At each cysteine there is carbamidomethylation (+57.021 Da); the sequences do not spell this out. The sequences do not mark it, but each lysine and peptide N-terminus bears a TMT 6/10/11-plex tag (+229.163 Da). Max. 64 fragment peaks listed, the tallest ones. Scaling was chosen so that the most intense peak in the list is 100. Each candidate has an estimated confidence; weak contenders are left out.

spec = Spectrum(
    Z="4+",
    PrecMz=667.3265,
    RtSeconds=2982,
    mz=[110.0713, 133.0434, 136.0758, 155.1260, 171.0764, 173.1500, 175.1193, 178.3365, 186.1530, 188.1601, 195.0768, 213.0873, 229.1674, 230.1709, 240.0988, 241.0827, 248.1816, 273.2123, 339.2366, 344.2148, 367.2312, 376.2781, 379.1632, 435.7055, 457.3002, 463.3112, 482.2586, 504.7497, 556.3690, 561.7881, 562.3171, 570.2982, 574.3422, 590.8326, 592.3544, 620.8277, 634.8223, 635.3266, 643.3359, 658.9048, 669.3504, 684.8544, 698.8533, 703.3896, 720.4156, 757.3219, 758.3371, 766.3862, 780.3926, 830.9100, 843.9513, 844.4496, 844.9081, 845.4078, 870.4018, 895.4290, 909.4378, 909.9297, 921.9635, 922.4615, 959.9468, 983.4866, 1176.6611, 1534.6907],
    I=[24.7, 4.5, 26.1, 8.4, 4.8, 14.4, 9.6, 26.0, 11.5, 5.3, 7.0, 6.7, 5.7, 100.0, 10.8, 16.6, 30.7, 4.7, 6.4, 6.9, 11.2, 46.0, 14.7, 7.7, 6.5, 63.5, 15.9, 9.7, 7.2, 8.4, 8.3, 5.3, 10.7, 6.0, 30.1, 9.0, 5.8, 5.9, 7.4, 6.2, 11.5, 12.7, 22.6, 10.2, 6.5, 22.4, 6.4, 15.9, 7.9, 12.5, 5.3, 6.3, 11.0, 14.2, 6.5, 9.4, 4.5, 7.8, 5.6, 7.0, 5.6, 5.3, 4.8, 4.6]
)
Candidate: HDCDLLREQYEEEQESK
Confidence in the match: very strong, 99%
PTMs: only the fixed ones | Formula: C106[13C]8H178N28[15N]2O41S | Precursor mass error: +2.7 ppm | Backbone bonds with an ion: 15 of 16 | Protein: Myosin-2 (MYH2, Q9UKX2) | Residues the ladder does not order: C3-D4
Peak assignments:
110.07: imm H
133.04: imm C(cam)
136.08: imm Y
230.17: intact tag
339.24: a1
367.23: b1
376.28: y1
379.16: b4++
435.71: b5++
463.31: y2
482.26: b2
561.79: b7-NH3++
570.30: b7++
574.34: y3-H2O
592.35: y3
634.82: b8++
635.33: b8++ M+1
698.85: b9++
703.39: y4-NH3
720.42: y4
757.32: b4
780.39: b10++
844.91: b11++
845.41: b11++ M+1
870.40: b5
909.44: b12++
983.49: b6

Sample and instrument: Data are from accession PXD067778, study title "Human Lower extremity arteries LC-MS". The sample analysed here came from Homo sapiens. Sample details: material: lower extremity artery. Digestion was done with trypsin. Fragment spectra were generated by HCD and measured on TripleTOF 5600.